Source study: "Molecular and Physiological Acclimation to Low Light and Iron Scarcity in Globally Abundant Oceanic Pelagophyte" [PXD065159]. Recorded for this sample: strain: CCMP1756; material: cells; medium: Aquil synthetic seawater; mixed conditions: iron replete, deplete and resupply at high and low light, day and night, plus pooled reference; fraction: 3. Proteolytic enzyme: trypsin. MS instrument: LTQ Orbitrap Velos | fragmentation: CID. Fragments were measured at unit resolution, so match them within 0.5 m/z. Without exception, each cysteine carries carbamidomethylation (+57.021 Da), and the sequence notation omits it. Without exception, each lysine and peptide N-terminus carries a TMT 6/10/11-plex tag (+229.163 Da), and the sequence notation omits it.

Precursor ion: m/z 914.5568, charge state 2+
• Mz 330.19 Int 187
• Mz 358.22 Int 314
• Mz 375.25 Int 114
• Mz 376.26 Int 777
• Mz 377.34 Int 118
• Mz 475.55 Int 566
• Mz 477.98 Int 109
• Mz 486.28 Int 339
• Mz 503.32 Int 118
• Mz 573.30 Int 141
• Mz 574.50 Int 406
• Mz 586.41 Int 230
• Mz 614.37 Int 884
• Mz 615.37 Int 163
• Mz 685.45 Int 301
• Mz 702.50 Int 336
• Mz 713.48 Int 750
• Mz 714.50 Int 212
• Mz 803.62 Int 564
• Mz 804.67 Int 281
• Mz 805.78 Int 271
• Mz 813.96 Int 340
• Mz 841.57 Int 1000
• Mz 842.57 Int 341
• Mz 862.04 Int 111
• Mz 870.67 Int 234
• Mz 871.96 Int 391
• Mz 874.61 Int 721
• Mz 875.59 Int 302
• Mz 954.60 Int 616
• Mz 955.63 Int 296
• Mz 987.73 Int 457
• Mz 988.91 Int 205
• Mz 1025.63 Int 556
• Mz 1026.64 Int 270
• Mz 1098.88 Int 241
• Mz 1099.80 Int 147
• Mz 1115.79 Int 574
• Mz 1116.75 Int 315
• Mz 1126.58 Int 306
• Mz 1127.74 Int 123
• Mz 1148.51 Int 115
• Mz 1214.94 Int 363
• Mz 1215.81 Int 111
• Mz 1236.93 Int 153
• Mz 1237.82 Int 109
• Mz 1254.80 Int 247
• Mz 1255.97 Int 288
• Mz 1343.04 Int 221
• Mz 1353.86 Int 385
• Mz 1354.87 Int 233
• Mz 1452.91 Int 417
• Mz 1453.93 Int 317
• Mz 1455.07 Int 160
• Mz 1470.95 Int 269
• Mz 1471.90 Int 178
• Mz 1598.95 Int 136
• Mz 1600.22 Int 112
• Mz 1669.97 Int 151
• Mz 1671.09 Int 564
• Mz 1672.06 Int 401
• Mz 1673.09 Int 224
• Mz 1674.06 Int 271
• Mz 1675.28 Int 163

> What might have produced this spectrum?
QQQVQLATQVVK
Certainty: confident
Other contenders: none close

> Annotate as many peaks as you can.
841.57 -> b5, 614.37 -> b3, 376.26 -> y1, 713.48 -> b4, 874.61 -> y6, 954.60 -> b6, 1115.79 -> y8, 475.55 -> y2, 803.62 -> y5, 1025.63 -> b7, 987.73 -> y7, 1452.91 -> b11, 574.50 -> y3, 1353.86 -> b10, 1214.94 -> y9, 842.57 -> b5 M+1, 486.28 -> b2, 702.50 -> y4, 1453.93 -> b11 M+1, 1116.75 -> y8 M+1, 358.22 -> b1, 1126.58 -> b8, 875.59 -> y6 M+1, 955.63 -> b6 M+1, 804.67 -> y5 M+1, 1026.64 -> b7 M+1, 1470.95 -> y11, 1254.80 -> b9, 1354.87 -> b10 M+1, 586.41 -> a3, 1343.04 -> y10, 714.50 -> b4 M+1, 988.91 -> y7 M+1, 330.19 -> a1, 1471.90 -> y11 M+1, 615.37 -> b3 M+1, 1127.74 -> b8 M+1, 377.34 -> y1 M+1, 1215.81 -> y9 M+1